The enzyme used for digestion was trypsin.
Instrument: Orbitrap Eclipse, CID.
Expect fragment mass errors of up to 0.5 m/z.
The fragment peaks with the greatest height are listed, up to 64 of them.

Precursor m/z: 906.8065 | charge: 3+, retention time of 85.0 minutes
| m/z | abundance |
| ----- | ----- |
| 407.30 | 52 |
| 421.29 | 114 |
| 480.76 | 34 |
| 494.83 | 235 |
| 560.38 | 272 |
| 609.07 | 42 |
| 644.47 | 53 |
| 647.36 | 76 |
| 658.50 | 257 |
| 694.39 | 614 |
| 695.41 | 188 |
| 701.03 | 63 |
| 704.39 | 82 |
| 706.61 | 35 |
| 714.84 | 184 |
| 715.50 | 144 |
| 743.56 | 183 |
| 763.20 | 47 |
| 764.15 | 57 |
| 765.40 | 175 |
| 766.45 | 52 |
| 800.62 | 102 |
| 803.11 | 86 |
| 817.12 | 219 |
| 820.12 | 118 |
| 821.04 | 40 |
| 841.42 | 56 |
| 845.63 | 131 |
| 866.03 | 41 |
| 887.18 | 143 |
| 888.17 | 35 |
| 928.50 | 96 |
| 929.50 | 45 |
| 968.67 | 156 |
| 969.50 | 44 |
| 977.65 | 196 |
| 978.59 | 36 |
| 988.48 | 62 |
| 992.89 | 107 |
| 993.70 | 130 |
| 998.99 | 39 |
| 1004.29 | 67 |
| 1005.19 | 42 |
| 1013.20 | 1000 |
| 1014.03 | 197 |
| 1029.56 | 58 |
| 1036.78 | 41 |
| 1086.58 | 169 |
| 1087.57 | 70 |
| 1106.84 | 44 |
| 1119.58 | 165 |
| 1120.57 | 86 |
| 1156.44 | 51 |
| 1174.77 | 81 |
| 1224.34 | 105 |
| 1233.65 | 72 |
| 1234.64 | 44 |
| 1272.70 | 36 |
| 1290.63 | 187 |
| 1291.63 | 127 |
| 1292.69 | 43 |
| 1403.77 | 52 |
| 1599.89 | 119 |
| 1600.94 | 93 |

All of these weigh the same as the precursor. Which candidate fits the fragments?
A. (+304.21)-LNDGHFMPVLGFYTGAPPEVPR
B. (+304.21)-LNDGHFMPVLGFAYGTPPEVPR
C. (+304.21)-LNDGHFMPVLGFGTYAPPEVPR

The answer is (+304.21)-LNDGHFMPVLGFGTYAPPEVPR, option C. For the b and y ions, the match counts are 28 for A, 26 for B and 31 for C.

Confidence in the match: 99%
Annotated peaks: b5^2+ = 421.29 | b6^2+ = 494.83 | b7^2+ = 560.38 | b3 = 647.36 | b9^2+ = 658.50 | y6 = 694.39 | y6 iso1 = 695.41 | b4 = 704.39 | b10^2+ = 714.84 | b11^2+ = 743.56 | y7 = 765.40 | y7 iso1 = 766.45 | y15^2+ = 800.62 | b12^2+ = 817.12 | b5 = 841.42 | b13^2+ = 845.63 | y16^2+ = 866.03 | b14-18^2+ = 887.18 | y8 = 928.50 | y8 iso1 = 929.50 | b15-18^2+ = 968.67 | b15^2+ = 977.65 | b6 = 988.48 | y18-18^2+ = 998.99 | b16^2+ = 1013.20 | y9 = 1029.56 | y19^2+ = 1036.78 | y10 = 1086.58 | y10 iso1 = 1087.57 | b7 = 1119.58 | b7 iso1 = 1120.57 | b19^2+ = 1174.77 | b20^2+ = 1224.34 | y11 = 1233.65 | y11 iso1 = 1234.64 | y12 = 1290.63 | y12 iso1 = 1291.63 | y13 = 1403.77 | y15 = 1599.89 | y15 iso1 = 1600.94